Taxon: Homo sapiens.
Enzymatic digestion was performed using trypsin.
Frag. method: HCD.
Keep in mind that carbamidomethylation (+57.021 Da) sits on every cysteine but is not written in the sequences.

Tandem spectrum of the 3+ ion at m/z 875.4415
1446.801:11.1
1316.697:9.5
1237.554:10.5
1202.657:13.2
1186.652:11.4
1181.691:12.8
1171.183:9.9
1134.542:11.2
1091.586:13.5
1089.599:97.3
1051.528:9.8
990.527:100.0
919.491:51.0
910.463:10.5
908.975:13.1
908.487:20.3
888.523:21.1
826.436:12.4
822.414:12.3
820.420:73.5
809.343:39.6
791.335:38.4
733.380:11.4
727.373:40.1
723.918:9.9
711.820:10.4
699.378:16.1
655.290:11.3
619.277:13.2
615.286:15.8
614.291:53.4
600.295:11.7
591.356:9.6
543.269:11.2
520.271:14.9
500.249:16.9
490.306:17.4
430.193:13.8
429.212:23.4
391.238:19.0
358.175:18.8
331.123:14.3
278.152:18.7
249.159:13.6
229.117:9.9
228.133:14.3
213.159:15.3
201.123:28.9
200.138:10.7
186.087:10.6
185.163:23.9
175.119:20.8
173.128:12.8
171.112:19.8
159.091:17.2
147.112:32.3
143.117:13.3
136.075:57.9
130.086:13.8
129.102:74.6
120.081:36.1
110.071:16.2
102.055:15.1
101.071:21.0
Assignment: ECKYDLPPYAANIVAVSQDVLMK (prob. 99%)
Mods: only the fixed ones
Elemental formula: C117H186N28O36S2
Monoisotopic mass: 2623.3026 Da
Precursor error: +0.0 ppm
Bond coverage: 11 of 22
Organism: Homo sapiens
Residues whose order the peaks leave open: E1-L6, P7-A10, A11-N12, S17-D19
Peak identities: y1 147.112; y2 278.152; y3 391.238; y4 490.306; y7 820.420; y8 919.491; y9 990.527; y10 1089.599; y17++ 908.487; b6 809.343; b10 1237.554; b10++ 619.277; b12++ 711.820; y1-H2O 129.102; y1-NH3 130.086; b6-H2O 791.335; a1 102.055; internal VA-CO 143.117; internal VA 171.112; internal IV-CO 185.163; internal AN 186.087; internal NI-CO 200.138; internal DL-CO 201.123; internal IV 213.159; internal NI 228.133; internal DL 229.117; internal SQD 331.123; internal PPY 358.175; internal PPYA 429.212; internal VSQD 430.193; internal PPYAA 500.249; internal PPYAAN 614.291; Q immonium 101.071; Y immonium 136.075